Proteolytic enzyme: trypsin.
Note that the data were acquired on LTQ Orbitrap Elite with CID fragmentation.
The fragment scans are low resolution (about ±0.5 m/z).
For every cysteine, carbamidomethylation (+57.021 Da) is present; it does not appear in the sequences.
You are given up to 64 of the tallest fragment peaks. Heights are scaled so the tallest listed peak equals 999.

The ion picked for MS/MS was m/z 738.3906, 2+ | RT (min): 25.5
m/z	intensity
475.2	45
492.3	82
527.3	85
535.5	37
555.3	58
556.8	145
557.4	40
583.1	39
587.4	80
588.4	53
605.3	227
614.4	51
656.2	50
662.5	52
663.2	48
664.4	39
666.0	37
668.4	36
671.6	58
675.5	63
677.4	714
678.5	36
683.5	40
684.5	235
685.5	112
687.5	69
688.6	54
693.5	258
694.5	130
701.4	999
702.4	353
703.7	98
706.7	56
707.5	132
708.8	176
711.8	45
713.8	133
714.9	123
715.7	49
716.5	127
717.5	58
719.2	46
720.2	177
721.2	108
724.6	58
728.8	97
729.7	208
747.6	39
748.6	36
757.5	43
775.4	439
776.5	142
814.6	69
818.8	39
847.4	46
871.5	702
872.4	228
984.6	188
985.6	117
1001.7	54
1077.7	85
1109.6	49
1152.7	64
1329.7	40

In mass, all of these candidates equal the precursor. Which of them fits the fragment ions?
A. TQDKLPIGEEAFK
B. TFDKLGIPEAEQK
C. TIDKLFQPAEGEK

Answer: B
b and y ions matched in the spectrum: 4 for A, 14 for B and 2 for C.

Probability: 99%
Fragment matches: b4 (492.3), y10 2+ (556.8), b5 (605.3), y11 2+ (614.4), b6 (662.5), y6 (701.4), y6 isotope (702.4), precursor-H2O 2+ (729.7), b7-H2O (757.5), b7 (775.4), b7 isotope (776.5), y7 (814.6), y8 (871.5), y9 (984.6), y9 isotope (985.6), b12 (1329.7)